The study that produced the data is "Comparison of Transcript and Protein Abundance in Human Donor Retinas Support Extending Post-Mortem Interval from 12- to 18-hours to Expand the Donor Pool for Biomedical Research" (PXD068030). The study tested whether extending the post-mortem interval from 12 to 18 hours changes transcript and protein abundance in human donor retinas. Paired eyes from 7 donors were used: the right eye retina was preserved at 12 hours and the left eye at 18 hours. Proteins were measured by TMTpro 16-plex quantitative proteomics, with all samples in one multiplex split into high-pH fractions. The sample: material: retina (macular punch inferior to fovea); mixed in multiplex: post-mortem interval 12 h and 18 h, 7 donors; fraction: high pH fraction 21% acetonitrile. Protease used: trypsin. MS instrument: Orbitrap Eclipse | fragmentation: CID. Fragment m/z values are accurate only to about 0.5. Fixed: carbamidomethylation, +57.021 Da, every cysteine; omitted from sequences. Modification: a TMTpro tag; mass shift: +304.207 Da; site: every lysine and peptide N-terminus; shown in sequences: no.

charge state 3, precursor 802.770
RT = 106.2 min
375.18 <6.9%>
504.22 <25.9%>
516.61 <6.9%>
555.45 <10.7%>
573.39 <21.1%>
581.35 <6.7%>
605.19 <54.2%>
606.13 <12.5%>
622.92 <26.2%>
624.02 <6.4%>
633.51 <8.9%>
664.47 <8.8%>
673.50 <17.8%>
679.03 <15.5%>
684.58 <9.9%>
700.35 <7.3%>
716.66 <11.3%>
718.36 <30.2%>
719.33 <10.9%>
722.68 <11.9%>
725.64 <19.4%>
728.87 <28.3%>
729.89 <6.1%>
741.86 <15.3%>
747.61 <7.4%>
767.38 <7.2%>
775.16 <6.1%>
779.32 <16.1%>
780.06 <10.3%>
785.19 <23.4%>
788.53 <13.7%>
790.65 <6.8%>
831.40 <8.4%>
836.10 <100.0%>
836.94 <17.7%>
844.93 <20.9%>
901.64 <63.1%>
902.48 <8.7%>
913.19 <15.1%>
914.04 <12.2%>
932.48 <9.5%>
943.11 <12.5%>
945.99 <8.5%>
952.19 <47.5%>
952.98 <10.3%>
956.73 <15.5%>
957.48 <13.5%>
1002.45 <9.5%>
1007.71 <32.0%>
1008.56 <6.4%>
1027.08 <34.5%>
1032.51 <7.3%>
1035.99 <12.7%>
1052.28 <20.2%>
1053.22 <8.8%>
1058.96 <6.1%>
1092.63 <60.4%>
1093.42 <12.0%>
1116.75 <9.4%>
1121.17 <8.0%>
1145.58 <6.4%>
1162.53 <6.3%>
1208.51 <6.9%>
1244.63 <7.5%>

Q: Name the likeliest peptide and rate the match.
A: EIQIDEIVTETLLTEAER
Est. probability: 99%

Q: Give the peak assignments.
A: y3 (375.18); y4 (504.22); y5 (605.19); y5 isotope (606.13); b9-H2O++ (664.47); b9++ (673.50); y12-H2O++ (679.03); y6-H2O (700.35); y6 (718.36); y6 isotope (719.33); b10-H2O++ (728.87); b4 or b11++ (788.53); y7 (831.40); b12-H2O++ (836.10); b12++ (844.93); b13++ (901.64); y8 (932.48); b14-H2O++ (943.11); b14++ (952.19); b15-H2O++ (1007.71); b6 (1032.51); b16++ (1052.28); b17++ (1116.75); b7 (1145.58); y10 (1162.53)

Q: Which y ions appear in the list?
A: y3, y4, y5, y6, y7, y8 and y10.